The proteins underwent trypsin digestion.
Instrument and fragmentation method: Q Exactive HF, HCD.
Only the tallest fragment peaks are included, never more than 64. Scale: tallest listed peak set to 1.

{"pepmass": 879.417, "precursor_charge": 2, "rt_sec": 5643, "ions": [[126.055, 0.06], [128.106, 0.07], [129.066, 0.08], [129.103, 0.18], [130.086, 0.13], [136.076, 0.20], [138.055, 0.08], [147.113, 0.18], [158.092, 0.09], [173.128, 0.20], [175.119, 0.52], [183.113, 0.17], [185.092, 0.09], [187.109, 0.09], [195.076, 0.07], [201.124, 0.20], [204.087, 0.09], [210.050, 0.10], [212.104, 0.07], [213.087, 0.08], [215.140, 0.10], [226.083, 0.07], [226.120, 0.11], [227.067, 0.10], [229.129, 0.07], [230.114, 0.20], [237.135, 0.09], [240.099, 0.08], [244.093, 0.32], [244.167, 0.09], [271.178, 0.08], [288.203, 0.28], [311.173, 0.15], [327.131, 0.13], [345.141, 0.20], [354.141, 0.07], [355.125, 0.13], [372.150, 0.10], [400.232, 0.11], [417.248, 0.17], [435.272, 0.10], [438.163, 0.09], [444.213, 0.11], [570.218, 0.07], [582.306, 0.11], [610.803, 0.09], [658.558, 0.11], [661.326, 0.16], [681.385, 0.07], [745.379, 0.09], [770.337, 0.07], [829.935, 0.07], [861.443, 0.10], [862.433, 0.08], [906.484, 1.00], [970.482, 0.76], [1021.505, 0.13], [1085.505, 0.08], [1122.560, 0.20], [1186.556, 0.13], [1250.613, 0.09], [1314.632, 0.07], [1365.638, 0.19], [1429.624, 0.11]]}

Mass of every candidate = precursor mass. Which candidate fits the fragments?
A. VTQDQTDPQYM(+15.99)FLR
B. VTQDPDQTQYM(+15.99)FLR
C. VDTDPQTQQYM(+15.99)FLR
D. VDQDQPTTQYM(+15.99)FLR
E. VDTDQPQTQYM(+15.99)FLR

The answer is VTQDQTDPQYM(+15.99)FLR, option A.

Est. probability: 0.99
Annotated peaks: 175.12 -> y1, 288.20 -> y2, 435.27 -> y3, 582.31 -> y4, 745.38 -> y5, 970.48 -> y7, 1085.51 -> y8, 1186.56 -> y9, 1314.63 -> y10, 1429.62 -> y11, 201.12 -> b2, 444.21 -> b4, 158.09 -> y1-NH3, 271.18 -> y2-NH3, 906.48 -> y7-CH4SO, 1021.51 -> y8-CH4SO, 1122.56 -> y9-CH4SO, 1250.61 -> y10-CH4SO, 1365.64 -> y11-CH4SO, 183.11 -> b2-H2O, 311.17 -> b3-H2O, 770.34 -> b7-H2O, 173.13 -> a2, 327.13 -> int TQD-H2O, 345.14 -> int TQD, 372.15 -> int QDQ, 136.08 -> imm. Y